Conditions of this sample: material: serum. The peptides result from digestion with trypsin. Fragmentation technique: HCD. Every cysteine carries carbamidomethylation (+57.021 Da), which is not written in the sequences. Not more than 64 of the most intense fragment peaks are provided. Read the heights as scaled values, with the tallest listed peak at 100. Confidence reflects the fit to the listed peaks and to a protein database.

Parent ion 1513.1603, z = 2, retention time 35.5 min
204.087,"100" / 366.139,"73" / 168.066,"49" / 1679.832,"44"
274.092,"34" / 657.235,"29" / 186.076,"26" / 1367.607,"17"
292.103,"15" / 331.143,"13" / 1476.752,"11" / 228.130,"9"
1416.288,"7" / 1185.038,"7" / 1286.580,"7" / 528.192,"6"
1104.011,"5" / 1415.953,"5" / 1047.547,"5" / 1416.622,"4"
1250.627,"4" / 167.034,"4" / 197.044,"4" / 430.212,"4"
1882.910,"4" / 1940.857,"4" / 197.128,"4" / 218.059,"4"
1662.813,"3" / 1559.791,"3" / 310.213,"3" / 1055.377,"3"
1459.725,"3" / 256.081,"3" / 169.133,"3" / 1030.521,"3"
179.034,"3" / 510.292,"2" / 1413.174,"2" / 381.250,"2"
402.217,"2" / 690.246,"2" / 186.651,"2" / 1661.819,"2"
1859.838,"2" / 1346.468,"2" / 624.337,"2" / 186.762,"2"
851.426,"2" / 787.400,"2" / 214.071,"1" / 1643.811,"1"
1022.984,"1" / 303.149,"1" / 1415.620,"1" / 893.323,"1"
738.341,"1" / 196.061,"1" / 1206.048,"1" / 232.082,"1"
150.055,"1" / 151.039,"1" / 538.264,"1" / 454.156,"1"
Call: CGLVPVLAENYN(+1548.54)K
Certainty: fairly confident, 90%
Mods: an N-glycan of composition HexNAc3Hex4NeuAc1 on N12; Calculated monoisotopic mass: 3024.2891 Da; Share of listed intensity explained: 80%; Backbone bonds with an ion: 6 of 12; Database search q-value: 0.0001; Neutral mass: 3024.306 Da; Order not shown by the fragments: C1-G2, P5-V6, A8-E9, N10-K13
Peak annotations: 538.264 [y4] | 738.341 [y6] | 851.426 [y7] | 1047.547 [y9] | 218.059 [b2] | 331.143 [b3] | 430.212 [b4] | 1030.521 [y9-NH3] | 303.149 [a3] | 402.217 [a4] | 168.066 [ox HexNAc-2H2O] | 186.076 [ox HexNAc-H2O] | 204.087 [ox HexNAc] | 274.092 [ox NeuAc-H2O] | 292.103 [ox NeuAc] | 366.139 [ox HexHexNAc] | 528.192 [ox Hex2HexNAc] | 657.235 [ox HexHexNAcNeuAc] | 1022.984 [Y3^2] | 1104.011 [Y4^2] | 1185.038 [Y5^2] | 1476.752 [Y0] | 1679.832 [Y1] | 1882.910 [Y2] | 169.133 [internal VP-CO] | 197.128 [internal VP] | 310.213 [internal LVP] | 381.250 [internal PVLA] | 510.292 [internal PVLAE] | 624.337 [internal PVLAEN]